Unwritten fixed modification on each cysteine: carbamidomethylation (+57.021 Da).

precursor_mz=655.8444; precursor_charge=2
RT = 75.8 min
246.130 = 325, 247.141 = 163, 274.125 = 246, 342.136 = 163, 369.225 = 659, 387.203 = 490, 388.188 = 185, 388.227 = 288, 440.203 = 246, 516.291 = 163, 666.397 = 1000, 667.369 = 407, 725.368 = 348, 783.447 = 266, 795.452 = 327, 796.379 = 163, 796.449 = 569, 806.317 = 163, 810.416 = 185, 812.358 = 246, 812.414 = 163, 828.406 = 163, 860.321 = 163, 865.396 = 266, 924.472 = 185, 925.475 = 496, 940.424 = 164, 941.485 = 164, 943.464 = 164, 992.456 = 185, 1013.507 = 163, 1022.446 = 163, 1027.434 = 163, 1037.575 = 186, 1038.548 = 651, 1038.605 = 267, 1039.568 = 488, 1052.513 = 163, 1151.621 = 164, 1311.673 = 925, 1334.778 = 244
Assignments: a2+ 246.130, b2+ 274.125, y3+ 369.225, b3+ 387.203, y6+ 666.397, y7+ 795.452, y8+ 924.472, y9+ 1037.575
Peptide: CILEEPLSPPR
Assignment confidence: 0.99
Other candidates: none close
Modifications: only the fixed ones | Chemical formula: C57H95N15O18S | Calculated monoisotopic mass: 1309.6700 Da | Precursor mass error: +3.2 ppm | Matched intensity: 28% | Bond coverage: 5 of 10 | Measured neutral mass: 1309.674 Da | Order taken from the database: C1-I2, P6-S8, P9-R11

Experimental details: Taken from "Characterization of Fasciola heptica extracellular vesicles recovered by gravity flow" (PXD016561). The sample originates from Fasciola hepatica. The protease used was trypsin.